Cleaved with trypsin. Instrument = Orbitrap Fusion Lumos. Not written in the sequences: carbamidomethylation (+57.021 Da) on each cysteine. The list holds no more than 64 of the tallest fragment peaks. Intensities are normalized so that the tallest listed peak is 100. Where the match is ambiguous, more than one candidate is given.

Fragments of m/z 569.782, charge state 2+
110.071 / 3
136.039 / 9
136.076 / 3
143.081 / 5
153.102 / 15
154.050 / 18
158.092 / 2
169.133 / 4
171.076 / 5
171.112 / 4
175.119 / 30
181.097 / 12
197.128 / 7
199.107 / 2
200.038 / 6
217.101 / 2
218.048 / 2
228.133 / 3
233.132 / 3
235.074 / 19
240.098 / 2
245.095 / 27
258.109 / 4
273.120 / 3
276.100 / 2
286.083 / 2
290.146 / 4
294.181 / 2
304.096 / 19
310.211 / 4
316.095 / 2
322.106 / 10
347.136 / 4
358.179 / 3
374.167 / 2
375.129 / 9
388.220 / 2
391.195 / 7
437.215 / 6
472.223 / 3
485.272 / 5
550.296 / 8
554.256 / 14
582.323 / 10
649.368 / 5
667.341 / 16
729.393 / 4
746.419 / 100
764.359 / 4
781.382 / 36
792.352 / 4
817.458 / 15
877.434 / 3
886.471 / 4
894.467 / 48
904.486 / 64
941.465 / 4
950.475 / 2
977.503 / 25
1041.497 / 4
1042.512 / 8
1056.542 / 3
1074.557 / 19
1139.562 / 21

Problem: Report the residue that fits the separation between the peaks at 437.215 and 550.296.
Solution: Here the gap is 113.081, a match for leucine or isoleucine (L/I) with its residue mass of 113.084.

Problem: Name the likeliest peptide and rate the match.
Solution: SM[+15.9949]SAPVIFDR
Estimated confidence: 0.99

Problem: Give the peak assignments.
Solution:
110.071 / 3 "?"
136.039 / 9 "?"
136.076 / 3 "?"
143.081 / 5 "?"
153.102 / 15 "?"
154.050 / 18 "?"
158.092 / 2 "y1-NH3"
169.133 / 4 "internal PV-CO"
171.076 / 5 "b2-CH4SO"
171.112 / 4 "?"
175.119 / 30 "y1"
181.097 / 12 "?"
197.128 / 7 "internal PV"
199.107 / 2 "?"
200.038 / 6 "?"
217.101 / 2 "?"
218.048 / 2 "?"
228.133 / 3 "?"
233.132 / 3 "?"
235.074 / 19 "b2"
240.098 / 2 "?"
245.095 / 27 "?"
258.109 / 4 "b3-CH4SO"
273.120 / 3 "y2-NH3"
276.100 / 2 "?"
286.083 / 2 "?"
290.146 / 4 "y2"
294.181 / 2 "?"
304.096 / 19 "b3-H2O"
310.211 / 4 "internal PVI"
316.095 / 2 "?"
322.106 / 10 "b3"
347.136 / 4 "?"
358.179 / 3 "?"
374.167 / 2 "?"
375.129 / 9 "b4-H2O"
388.220 / 2 "?"
391.195 / 7 "?"
437.215 / 6 "y3"
472.223 / 3 "?"
485.272 / 5 "?"
550.296 / 8 "y4"
554.256 / 14 "?"
582.323 / 10 "?"
649.368 / 5 "y5"
667.341 / 16 "?"
729.393 / 4 "y6-NH3"
746.419 / 100 "y6"
764.359 / 4 "?"
781.382 / 36 "?"
792.352 / 4 "?"
817.458 / 15 "y7"
877.434 / 3 "?"
886.471 / 4 "y8-H2O"
894.467 / 48 "?"
904.486 / 64 "y8"
941.465 / 4 "?"
950.475 / 2 "?"
977.503 / 25 "?"
1041.497 / 4 "?"
1042.512 / 8 "?"
1056.542 / 3 "?"
1074.557 / 19 "?"
1139.562 / 21 "?"

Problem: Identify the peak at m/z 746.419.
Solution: mz=746.419; ion=y6; description=the last 6 residues (PVIFDR), charge 1+

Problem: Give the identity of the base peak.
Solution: The peak at m/z 746.419 is y6: the last 6 residues (PVIFDR), charge 1+.

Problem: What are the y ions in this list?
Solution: y1, y2, y3, y4, y5, y6, y7 and y8.

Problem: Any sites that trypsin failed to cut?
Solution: None present.